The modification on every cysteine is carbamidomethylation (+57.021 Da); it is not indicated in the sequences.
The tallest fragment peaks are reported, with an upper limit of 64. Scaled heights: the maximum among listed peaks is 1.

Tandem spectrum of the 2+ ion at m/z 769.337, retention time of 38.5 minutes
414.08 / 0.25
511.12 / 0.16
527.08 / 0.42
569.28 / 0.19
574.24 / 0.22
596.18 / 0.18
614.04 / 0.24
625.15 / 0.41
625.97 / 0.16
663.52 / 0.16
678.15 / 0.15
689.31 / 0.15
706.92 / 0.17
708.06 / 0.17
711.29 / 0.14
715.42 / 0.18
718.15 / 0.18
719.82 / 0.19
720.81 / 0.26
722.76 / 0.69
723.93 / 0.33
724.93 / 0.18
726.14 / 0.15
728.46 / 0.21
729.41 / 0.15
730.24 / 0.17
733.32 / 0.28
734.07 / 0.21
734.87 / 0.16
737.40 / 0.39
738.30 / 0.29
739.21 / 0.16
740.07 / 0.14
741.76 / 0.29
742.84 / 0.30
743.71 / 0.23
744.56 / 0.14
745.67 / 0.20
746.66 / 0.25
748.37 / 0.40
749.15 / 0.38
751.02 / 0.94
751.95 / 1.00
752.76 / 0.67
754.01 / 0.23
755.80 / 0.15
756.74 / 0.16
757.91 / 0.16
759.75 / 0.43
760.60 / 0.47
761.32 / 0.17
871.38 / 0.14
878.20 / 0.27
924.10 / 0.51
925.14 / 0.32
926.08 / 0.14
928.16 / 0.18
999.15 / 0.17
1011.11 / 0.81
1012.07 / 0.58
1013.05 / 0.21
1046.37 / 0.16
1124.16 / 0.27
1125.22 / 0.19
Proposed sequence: AGADVISPSDMM[Oxidation]DGR
Confidence: medium, 65%
Runners-up: AGADVISPSDM[Oxidation]MDGR [very low, 30%]
The doubt is over which residue is modified.
Observed mass: 1536.659 Da
Peak labels, assuming the first: 625.15 = y5 | 924.10 = y8 +PSD | 1011.11 = y9 +S | 1124.16 = y10 +I | 414.08 = b5 | 527.08 = b6 +I | 614.04 = b7 +S | 711.29 = b8 +P | 596.18 = b7-H2O | 625.97 = y5 iso1 | 925.14 = y8 iso1 | 1012.07 = y9 iso1 | 1125.22 = y10 iso1

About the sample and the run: The protease here was trypsin. Fragmentation technique: CID. Fragment m/z values are accurate only to about 0.5.